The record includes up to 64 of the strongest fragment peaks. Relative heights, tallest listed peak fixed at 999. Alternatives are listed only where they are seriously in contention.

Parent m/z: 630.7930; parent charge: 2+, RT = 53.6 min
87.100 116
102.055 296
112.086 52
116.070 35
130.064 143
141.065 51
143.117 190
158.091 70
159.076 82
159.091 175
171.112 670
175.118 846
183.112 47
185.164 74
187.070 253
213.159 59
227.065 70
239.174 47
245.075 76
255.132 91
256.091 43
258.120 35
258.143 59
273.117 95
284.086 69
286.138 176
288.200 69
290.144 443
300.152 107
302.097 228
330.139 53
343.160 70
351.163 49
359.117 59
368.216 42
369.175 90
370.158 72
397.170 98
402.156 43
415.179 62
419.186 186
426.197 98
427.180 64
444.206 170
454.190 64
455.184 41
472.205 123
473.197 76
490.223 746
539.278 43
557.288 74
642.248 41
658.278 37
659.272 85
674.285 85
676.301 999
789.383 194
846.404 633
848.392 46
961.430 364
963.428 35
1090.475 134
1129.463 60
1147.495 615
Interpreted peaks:
175.118,y1
290.144,y2
419.186,y3
490.223,y4
676.301,y5
789.383,y6
846.404,y7
961.430,y8
1090.475,y9
1147.495,y10
171.112,b2
300.152,b3
415.179,b4
472.205,b5
158.091,y1-NH3
273.117,y2-NH3
402.156,y3-NH3
473.197,y4-NH3
659.272,y5-NH3
330.139,y5-NH3 2+
397.170,b4-H2O
454.190,b5-H2O
143.117,a2
444.206,a5
159.076,internal-GE-CO
187.070,internal-GE
227.065,internal-ED-H2O
245.075,internal-ED
258.120,internal-WA
284.086,internal-GED-H2O
286.138,internal-DGL
302.097,internal-GED
359.117,internal-GEDG
102.055,E immonium
112.086,R-NH3 immonium
159.091,W immonium
Best hit: IGEDGLWAEDR, probability 99%
Formula: C54H81N15O20; Precursor error: -5.4 ppm; Explained intensity: 83%; Backbone bonds with an ion: 10 of 10; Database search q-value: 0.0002; Observed mass: 1259.571 Da; Residues the ladder does not order: none

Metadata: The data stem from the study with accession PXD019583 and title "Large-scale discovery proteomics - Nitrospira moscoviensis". The sample was obtained from Nitrospira moscoviensis. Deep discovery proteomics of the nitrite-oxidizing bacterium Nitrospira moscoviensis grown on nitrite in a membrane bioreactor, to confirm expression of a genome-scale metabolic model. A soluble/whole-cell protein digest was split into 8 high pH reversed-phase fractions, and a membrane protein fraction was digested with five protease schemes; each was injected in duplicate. Experimental condition: run type: fraction series; strain: M-1; genome: NZ_CP011801.1; material: cells; medium: NOB mineral salts medium with nitrite; setting: membrane bioreactor, steady state; extract: soluble protein fraction, high pH reversed-phase fractionated; fraction: high pH fraction 2. Proteins were proteolysed with trypsin. Acquisition was done on Q Exactive.